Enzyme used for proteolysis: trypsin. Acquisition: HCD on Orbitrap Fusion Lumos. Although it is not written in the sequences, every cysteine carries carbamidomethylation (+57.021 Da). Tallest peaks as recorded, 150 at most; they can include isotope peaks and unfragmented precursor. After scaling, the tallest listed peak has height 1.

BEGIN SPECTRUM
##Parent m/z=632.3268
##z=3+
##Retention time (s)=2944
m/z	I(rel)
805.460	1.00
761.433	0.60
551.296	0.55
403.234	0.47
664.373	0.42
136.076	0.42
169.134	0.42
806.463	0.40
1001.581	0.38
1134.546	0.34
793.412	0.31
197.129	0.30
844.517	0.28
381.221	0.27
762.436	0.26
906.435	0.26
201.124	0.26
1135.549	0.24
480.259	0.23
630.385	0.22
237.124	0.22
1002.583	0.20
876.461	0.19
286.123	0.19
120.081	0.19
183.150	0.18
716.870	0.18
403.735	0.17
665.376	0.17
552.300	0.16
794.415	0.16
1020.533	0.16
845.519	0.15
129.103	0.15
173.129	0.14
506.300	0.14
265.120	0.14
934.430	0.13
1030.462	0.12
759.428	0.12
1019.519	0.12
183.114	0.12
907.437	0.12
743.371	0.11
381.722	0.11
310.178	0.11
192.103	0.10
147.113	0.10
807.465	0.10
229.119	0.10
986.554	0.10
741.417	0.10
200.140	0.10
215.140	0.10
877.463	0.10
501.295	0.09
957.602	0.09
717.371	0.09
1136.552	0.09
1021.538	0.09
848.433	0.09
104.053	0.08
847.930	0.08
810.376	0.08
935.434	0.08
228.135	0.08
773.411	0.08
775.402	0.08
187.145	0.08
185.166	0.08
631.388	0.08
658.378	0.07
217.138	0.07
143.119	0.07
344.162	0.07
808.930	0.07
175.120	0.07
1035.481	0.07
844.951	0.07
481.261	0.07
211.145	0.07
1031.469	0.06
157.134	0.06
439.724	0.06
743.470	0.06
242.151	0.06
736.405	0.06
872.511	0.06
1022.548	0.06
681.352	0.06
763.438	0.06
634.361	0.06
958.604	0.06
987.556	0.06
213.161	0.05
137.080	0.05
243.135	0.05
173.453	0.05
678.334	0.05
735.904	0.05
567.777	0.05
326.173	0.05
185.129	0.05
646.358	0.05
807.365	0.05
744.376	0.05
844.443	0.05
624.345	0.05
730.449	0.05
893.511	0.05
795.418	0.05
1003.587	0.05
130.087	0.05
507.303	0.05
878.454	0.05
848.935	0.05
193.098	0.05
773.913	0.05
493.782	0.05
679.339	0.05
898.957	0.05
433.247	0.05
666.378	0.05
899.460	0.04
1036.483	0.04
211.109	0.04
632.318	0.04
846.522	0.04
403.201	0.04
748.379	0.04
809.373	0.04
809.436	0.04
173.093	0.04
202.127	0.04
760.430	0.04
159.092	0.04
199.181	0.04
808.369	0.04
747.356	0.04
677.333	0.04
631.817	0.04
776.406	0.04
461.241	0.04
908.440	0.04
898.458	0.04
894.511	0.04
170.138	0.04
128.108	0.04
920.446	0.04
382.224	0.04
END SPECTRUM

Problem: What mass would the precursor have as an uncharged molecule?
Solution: It is 1893.959 Da, since (m/z − 1.00728) × 3 gives that value.

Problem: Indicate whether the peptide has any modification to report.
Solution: No modifications to list.

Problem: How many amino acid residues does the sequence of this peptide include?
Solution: It contains 17 residues.

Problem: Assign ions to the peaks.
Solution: 175.120 = y1; 480.259 = y4; 551.296 = y5; 761.433 = y7; 381.221 = y7^2; 876.461 = y8; 847.930 = y15^2; 898.458 = y16^2; 201.124 = b2; 743.371 = b7; 906.435 = b8; 1019.519 = b9; 1134.546 = b10; 567.777 = b10^2; 183.114 = b2-H2O; 173.129 = a2; 242.151 = int(IAG); 326.173 = int(IDP); 120.081 = imm. F; 136.076 = imm. Y; 137.080 = imm. Y iso1; 202.127 = b2 iso1; 381.722 = y7^2 iso1; 382.224 = y7^2 iso2; 481.261 = y4 iso1; 552.300 = y5 iso1; 744.376 = b7 iso1; 762.436 = y7 iso1; 763.438 = y7 iso2; 848.433 = y15^2 iso1; 848.935 = y15^2 iso2; 877.463 = y8 iso1; 898.957 = y16^2 iso1; 899.460 = y16^2 iso2; 907.437 = b8 iso1; 908.440 = b8 iso2; 1135.549 = b10 iso1; 1136.552 = b10 iso2

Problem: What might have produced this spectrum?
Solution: VTADREAYIDPIAGTFR, high, 99%

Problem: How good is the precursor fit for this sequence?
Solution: The m/z should be 632.3268 in theory, so the error is 0.0 ppm.

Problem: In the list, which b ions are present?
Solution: b2, b7, b8, b9 and b10.